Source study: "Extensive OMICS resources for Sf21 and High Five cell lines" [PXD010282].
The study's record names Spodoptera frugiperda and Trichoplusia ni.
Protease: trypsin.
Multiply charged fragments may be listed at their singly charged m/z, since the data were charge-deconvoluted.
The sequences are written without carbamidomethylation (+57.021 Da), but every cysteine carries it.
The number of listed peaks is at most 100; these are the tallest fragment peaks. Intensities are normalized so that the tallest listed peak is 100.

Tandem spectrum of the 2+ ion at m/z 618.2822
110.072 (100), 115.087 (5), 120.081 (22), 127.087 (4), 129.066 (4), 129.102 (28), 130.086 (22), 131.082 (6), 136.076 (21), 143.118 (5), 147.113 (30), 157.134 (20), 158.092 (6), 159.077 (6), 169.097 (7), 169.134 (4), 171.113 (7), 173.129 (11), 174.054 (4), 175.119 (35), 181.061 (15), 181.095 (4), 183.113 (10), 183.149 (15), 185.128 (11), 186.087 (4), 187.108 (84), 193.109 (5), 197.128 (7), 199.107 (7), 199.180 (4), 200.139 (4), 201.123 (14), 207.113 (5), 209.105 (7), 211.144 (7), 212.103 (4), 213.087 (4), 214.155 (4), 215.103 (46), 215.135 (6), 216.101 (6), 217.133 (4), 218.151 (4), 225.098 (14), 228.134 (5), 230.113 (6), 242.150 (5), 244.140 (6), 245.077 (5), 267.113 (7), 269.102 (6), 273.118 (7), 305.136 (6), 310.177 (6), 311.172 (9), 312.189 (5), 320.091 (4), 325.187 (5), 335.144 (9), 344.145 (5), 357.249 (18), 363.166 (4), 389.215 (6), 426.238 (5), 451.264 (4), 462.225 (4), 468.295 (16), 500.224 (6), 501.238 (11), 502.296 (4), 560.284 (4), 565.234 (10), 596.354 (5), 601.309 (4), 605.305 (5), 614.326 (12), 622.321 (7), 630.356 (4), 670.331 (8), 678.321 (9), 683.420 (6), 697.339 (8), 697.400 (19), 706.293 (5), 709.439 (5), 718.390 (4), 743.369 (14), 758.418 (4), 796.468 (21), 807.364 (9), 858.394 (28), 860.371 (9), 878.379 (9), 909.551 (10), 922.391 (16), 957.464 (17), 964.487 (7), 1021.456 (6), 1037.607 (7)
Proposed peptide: DVVDELNM[+15.9949]ER (confidence 0.99)
Mods: oxidation on M8 | Chemical formula: C49H82N14O21S | Calculated mass: 1234.5500 Da | Share of listed intensity explained: 28% | Precursor neutral mass: 1234.550 Da | Residues whose order the peaks leave open: D1-V2, N7-E9
Interpreted peaks: 187.108 -> a2, 215.103 -> b2, 175.119 -> y1, 858.394 -> y7-CH4SO, 957.464 -> y8-CH4SO, 922.391 -> y7, 743.369 -> y6-CH4SO, 614.326 -> y5-CH4SO, 501.238 -> y4-CH4SO, 565.234 -> y4, 807.364 -> y6, 678.321 -> y5, 1021.456 -> y8, 158.092 -> y1-NH3, 344.145 -> internal VDE